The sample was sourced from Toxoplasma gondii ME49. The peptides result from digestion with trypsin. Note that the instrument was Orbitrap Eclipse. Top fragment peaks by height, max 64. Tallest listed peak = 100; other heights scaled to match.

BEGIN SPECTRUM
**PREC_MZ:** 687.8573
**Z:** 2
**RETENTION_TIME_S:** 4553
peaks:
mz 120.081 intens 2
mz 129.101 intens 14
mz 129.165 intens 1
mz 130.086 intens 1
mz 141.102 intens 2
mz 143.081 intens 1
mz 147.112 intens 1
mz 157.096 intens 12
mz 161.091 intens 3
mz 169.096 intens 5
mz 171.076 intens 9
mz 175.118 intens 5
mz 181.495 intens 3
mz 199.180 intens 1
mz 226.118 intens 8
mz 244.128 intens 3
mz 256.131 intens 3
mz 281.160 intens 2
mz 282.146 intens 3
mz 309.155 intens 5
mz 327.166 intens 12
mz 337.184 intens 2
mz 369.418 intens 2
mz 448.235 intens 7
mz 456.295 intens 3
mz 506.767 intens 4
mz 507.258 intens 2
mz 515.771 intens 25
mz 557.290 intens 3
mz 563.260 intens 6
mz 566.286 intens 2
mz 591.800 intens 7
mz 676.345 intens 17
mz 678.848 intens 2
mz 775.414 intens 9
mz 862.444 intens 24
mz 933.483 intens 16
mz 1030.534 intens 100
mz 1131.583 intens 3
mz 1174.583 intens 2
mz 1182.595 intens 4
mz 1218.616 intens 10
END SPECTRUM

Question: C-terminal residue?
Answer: It is arginine (R).

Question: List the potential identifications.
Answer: GVSTPASVLDC[+57.0215]LR [confident]

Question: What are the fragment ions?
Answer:
- 129.101: a2
- 141.102: int. PA-CO
- 157.096: b2
- 169.096: int. PA
- 175.118: y1
- 226.118: b3-H2O
- 244.128: b3
- 256.131: int. PAS
- 327.166: b4-H2O
- 448.235: y3
- 506.767: y9-H2O 2+
- 507.258: y9-NH3 2+
- 515.771: y9 2+
- 557.290: y10-H2O 2+
- 563.260: y4
- 676.345: y5
- 678.848: precursor-H2O 2+
- 775.414: y6
- 862.444: y7
- 933.483: y8
- 1030.534: y9
- 1131.583: y10
- 1218.616: y11